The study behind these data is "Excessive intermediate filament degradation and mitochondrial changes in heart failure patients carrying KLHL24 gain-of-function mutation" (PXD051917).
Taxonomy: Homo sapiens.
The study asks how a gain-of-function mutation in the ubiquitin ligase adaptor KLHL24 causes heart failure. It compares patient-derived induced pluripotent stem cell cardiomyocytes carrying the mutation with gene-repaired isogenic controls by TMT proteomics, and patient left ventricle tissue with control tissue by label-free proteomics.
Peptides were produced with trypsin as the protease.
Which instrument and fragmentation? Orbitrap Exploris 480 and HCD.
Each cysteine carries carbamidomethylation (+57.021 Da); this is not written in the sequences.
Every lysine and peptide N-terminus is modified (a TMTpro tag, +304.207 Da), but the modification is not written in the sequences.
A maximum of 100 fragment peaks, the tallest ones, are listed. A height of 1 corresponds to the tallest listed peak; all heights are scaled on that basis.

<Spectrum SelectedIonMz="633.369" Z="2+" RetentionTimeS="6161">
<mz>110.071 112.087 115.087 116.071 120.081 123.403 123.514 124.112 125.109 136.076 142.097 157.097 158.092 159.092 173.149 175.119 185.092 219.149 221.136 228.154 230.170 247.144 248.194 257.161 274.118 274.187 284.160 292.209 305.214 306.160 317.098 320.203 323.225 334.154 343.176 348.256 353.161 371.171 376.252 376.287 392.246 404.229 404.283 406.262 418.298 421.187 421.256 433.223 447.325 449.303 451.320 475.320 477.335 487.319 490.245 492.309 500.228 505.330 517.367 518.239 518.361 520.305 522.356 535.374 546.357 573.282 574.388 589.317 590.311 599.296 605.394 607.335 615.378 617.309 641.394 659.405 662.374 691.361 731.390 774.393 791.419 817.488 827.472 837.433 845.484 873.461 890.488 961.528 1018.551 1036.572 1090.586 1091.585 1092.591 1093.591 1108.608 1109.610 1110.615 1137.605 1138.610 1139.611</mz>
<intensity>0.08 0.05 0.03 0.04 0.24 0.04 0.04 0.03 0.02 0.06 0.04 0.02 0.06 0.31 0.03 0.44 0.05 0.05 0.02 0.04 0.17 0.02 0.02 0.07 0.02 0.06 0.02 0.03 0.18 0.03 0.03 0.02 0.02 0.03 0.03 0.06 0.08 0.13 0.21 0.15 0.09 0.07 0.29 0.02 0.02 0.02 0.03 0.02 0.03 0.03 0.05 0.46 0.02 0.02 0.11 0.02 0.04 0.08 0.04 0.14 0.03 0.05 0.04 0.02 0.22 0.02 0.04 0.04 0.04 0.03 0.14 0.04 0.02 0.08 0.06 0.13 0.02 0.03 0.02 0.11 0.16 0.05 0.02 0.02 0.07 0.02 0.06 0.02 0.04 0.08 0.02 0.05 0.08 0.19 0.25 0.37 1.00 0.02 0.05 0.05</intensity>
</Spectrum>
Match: AVPSWFVR
Certainty: high, 99%
Elemental formula: C55[13C]7H93N13[15N]2O13
Calculated monoisotopic mass: 1264.7253 Da
Intensity explained: 42%
Cleavages seen: 6 of 7
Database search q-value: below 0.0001
Protein: Isoleucine--tRNA ligase, cytoplasmic (IARS1, P41252)
Order taken from the database: P3-S4
Fragment annotation: 112.087 -> imm R-NH3, 120.081 -> imm F, 158.092 -> y1-NH3, 159.092 -> imm W, 175.119 -> y1, 257.161 -> y2-NH3, 274.187 -> y2, 284.160 -> VPS internal, 305.214 -> whole tag, 348.256 -> a1, 353.161 -> PSW-H2O internal, 371.171 -> PSW internal, 376.252 -> b1, 404.229 -> y3-NH3, 421.187 -> SWF internal, 421.256 -> y3, 433.223 -> WFV internal, 447.325 -> a2, 475.320 -> b2, 518.239 -> PSWF internal, 590.311 -> y4-NH3, 607.335 -> y4, 617.309 -> PSWFV internal, 641.394 -> b4-H2O, 659.405 -> b4, 774.393 -> y6-NH3, 791.419 -> y6, 817.488 -> a5, 827.472 -> b5-H2O, 845.484 -> b5, 873.461 -> y7-NH3, 890.488 -> y7